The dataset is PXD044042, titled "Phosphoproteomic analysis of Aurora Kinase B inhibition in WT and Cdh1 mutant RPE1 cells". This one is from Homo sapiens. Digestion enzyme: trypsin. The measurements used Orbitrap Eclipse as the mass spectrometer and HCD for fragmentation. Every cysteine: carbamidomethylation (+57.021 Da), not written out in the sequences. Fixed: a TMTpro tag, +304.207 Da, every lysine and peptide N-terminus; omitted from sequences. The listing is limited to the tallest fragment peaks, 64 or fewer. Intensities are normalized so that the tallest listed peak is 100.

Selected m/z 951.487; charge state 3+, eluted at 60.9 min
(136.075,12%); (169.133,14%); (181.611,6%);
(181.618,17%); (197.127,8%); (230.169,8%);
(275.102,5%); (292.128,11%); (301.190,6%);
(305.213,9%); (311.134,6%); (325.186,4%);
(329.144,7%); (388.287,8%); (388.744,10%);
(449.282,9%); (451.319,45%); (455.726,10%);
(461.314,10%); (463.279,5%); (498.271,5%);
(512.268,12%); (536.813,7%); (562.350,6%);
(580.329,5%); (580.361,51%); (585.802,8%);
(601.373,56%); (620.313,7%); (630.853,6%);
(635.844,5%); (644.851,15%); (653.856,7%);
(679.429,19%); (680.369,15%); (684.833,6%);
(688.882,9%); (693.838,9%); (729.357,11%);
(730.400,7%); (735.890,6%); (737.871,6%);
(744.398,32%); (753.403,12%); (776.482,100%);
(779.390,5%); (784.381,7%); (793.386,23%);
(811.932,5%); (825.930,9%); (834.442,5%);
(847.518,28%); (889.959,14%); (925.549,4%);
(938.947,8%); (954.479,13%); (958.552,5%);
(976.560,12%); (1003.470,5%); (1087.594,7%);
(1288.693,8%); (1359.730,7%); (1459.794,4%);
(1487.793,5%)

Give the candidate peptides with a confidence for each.
RAS[Phospho]PNLFSEAQYQEAPVEK
Estimated confidence: very strong
Next best: none

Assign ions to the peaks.
451.319 -> y1 | 580.361 -> y2 | 679.429 -> y3 | 776.482 -> y4 | 388.744 -> y4(2+) | 847.518 -> y5 | 976.560 -> y6 | 461.314 -> b1 | 455.726 -> b5(2+) | 512.268 -> b6(2+) | 585.802 -> b7(2+) | 693.838 -> b9(2+) | 729.357 -> b10(2+) | 793.386 -> b11(2+) | 938.947 -> b13(2+) | 1003.470 -> b14(2+) | 562.350 -> y2-18 | 958.552 -> y6-18 | 1087.594 -> y7-17 | 601.373 -> b3-98 | 301.190 -> b3-98(2+) | 925.549 -> b6-98 | 463.279 -> b6-98(2+) | 536.813 -> b7-98(2+) | 580.329 -> b8-98(2+) | 620.313 -> b8-18(2+) | 1288.693 -> b9-98 | 644.851 -> b9-98(2+) | 684.833 -> b9-18(2+) | 1359.730 -> b10-98 | 680.369 -> b10-98(2+) | 1487.793 -> b11-98 | 744.398 -> b11-98(2+) | 784.381 -> b11-18(2+) | 825.930 -> b12-98(2+) | 889.959 -> b13-98(2+) | 954.479 -> b14-98(2+) | 169.133 -> internal PV-28 | 197.127 -> internal PV | 292.128 -> internal QY | 311.134 -> internal EAQ-18 | 325.186 -> internal PNL | 329.144 -> internal EAQ | 136.075 -> Y immonium | 305.213 -> tag ion

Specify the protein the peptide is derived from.
Centrosomal P4.1-associated protein (CPAP, Q9HC77), residues 258 to 276.

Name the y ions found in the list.
y1, y2, y3, y4, y5 and y6.